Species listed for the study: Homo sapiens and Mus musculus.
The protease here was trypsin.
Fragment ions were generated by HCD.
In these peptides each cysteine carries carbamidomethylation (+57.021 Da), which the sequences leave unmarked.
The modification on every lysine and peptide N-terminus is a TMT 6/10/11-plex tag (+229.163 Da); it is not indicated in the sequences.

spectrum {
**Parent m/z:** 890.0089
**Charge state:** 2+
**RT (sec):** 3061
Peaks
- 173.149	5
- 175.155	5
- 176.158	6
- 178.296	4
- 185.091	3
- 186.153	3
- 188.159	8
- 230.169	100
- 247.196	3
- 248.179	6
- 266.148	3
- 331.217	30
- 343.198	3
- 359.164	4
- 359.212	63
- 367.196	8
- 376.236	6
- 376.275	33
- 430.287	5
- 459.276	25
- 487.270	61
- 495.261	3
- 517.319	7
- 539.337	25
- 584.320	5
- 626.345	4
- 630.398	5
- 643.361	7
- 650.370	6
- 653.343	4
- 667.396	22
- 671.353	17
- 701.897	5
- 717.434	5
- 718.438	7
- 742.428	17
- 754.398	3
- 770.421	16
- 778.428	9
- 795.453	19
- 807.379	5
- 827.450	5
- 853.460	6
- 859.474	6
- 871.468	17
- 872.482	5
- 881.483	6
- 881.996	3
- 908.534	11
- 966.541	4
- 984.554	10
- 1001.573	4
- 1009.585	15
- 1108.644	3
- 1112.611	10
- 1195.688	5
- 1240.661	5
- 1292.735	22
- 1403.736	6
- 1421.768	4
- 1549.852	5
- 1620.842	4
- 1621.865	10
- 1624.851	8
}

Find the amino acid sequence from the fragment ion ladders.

With m/z 890.0089 and charge 2+, the precursor has a neutral mass of 1778.003 Da.

y series, reading in from the C-terminus, initial value water plus a proton (19.018):
y1 376.275: +357.257 = K(+229.16)
y2 539.337: +163.062 = Y
y3 667.396: +128.059 = Q
y4 795.453: +128.057 = Q
y5 908.534: +113.081 = L/I
y6 1009.585: +101.051 = T
y7 1108.644: +99.059 = V
y8 1195.688: +87.044 = S
y9 1292.735: +97.047 = P
Last y ion to MH+: 486.28 = a gap that could be A + W, or E + Q, after taking off the terminal +229.16

b series (read from the N-terminus; start 1.007, a proton):
b1 359.212: +358.205 = E with the terminal +229.16
b2 487.270: +128.058 = Q
b3 584.320: +97.050 = P
b4 671.353: +87.033 = S
b5 770.421: +99.068 = V
b6 871.468: +101.047 = T
b7 984.554: +113.086 = L/I
b8 1112.611: +128.057 = Q
b9 1240.661: +128.050 = Q
b10 1403.736: +163.075 = Y
The last b ion falls 357.26 short of MH+ minus water, which corresponds to K(+229.16)

The peptide comes out as EQPSVTLQQYK, calculated mass 1777.998 Da. Caveat: nothing in these steps tells L from I.

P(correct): 99%
Fragment annotation: int PS at 185.091, cleaved tag at 230.169, a(1) at 331.217, int TLQ at 343.198, b(1) at 359.212, y(1) at 376.275, a(2) at 459.276, b(2) at 487.270, y(2) at 539.337, b(3) at 584.320, int PSVTLQ at 626.345, a(4) at 643.361, y(3)-NH3 at 650.370, b(4)-H2O at 653.343, y(3) at 667.396, b(4) at 671.353, y(10)-H2O^2 at 701.897, a(5) at 742.428, b(5) at 770.421, y(4)-NH3 at 778.428, y(4) at 795.453, b(6)-H2O at 853.460, b(6) at 871.468, prec-NH3^2 at 881.483, y(5) at 908.534, b(7)-H2O at 966.541, b(7) at 984.554, y(6) at 1009.585, y(7) at 1108.644, b(8) at 1112.611, y(8) at 1195.688, b(9) at 1240.661, y(9) at 1292.735, b(10) at 1403.736